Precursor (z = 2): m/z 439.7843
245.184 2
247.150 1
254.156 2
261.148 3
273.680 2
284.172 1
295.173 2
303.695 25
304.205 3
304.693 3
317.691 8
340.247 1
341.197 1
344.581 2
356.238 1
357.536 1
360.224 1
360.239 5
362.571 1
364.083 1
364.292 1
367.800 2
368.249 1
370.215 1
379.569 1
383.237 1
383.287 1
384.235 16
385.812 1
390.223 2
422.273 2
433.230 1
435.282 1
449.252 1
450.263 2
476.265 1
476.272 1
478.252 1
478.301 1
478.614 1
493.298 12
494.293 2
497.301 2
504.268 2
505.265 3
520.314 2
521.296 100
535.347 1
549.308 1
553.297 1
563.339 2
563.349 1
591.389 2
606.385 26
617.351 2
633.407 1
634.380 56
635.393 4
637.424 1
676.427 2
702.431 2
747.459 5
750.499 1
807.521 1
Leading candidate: AGVRHIIL - 85% / NIRHIIL - 15%
The fragments do not clearly separate these candidates.
Formula: C40H71N13O9; Monoisotopic mass: 877.5498 Da; Precursor error: +4.9 ppm; Intensity explained: 69%; Bonds covered: 6 of 7; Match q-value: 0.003; Source protein: Cytosolic Fe-S cluster assembly factor NUBP2 (Nubp2, Q9R061); Taxon: Mus musculus
Peak assignments, assuming the first:
ion	m/z
y2	245.184
b5^2+	261.148
b6^2+	317.691
a4	356.238
b4	384.235
a5	493.298
b5-NH3	504.268
b5	521.296
a6	606.385
b6-NH3	617.351
b6	634.380
b7	747.459
y6	750.499
y7	807.521

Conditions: The biological source of the sample is Mus musculus. Sample details: material: plasma; extract: endogenous peptide extract. Was there a digestion step? No, the peptides were measured without protease treatment. Run on timsTOF HT.